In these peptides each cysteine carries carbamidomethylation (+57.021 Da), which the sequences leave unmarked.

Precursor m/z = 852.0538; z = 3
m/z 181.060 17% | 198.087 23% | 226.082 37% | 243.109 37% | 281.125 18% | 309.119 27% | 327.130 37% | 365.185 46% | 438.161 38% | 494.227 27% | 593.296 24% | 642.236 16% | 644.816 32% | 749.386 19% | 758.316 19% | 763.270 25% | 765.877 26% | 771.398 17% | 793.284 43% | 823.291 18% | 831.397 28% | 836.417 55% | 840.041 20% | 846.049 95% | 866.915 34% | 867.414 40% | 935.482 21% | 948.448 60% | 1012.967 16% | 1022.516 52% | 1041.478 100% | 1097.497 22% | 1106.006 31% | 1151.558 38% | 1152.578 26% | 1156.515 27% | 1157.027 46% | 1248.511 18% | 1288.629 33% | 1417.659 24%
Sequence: QNTEGEYAMLEHESVSGVVESMK, probability 99%
Mods: none
Formula: C106H168N28O41S2
Theoretical neutral mass: 2553.1363 Da
Bonds covered: 18 of 22
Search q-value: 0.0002
Precursor neutral mass: 2553.140 Da
Peak identities:
m/z 181.060 17% <unknown> | 198.087 23% <unknown> | 226.082 37% <b2-17> | 243.109 37% <b2> | 281.125 18% <unknown> | 309.119 27% <unknown> | 327.130 37% <b3-17> | 365.185 46% <y3> | 438.161 38% <unknown> | 494.227 27% <y4> | 593.296 24% <y5> | 642.236 16% <b6-17> | 644.816 32% <y12^2> | 749.386 19% <y7> | 758.316 19% <unknown> | 763.270 25% <unknown> | 765.877 26% <y14^2> | 771.398 17% <unknown> | 793.284 43% <unknown> | 823.291 18% <unknown> | 831.397 28% <y15^2> | 836.417 55% <y8> | 840.041 20% <unknown> | 846.049 95% <precursor-18^3> | 866.915 34% <y16^2> | 867.414 40% <y16^2 M+1> | 935.482 21% <y9> | 948.448 60% <y17^2> | 1012.967 16% <y18^2> | 1022.516 52% <y10> | 1041.478 100% <y19^2> | 1097.497 22% <y20-17^2> | 1106.006 31% <y20^2> | 1151.558 38% <y11> | 1152.578 26% <unknown> | 1156.515 27% <y21^2> | 1157.027 46% <unknown> | 1248.511 18% <b11-18> | 1288.629 33% <y12> | 1417.659 24% <y13>

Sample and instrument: Sample conditions: material: salivary glands (mature females); extract: soluble protein, trypsin digest. The digest was prepared with trypsin. The mass spectrometer was Q Exactive Plus.